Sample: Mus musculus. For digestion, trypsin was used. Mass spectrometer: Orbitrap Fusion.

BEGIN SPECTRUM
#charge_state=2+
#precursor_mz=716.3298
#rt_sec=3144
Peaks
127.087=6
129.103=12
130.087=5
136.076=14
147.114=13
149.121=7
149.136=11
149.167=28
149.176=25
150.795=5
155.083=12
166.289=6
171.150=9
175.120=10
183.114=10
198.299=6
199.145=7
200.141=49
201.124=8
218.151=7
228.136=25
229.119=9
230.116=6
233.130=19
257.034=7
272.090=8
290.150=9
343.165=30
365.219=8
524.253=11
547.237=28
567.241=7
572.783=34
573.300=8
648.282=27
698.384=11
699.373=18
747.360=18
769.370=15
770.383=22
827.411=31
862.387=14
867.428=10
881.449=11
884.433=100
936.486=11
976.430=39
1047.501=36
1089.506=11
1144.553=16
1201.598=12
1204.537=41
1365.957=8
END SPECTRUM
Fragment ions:
m/z 175.120: y1
m/z 547.237: y4
m/z 648.282: y5
m/z 747.360: y6
m/z 862.387: y7
m/z 976.430: y8
m/z 1089.506: y9
m/z 1204.537: y10
m/z 228.136: b2
m/z 343.165: b3
m/z 867.428: b8-H2O
m/z 200.141: a2
Candidate: NIDINDVTPNC[Carboxymethyl]R, confident
Mods: carboxymethylation on C11
Formula: C57H94N18O23S
Error: -0.7 ppm
Share of listed intensity explained: 33%
Backbone bonds with an ion: 8 of 11
Protein match: 26S proteasome regulatory subunit 8 (Psmc5, P62196)
Protein positions: 102-113
Species: Mus musculus
Measured neutral mass: 1430.645 Da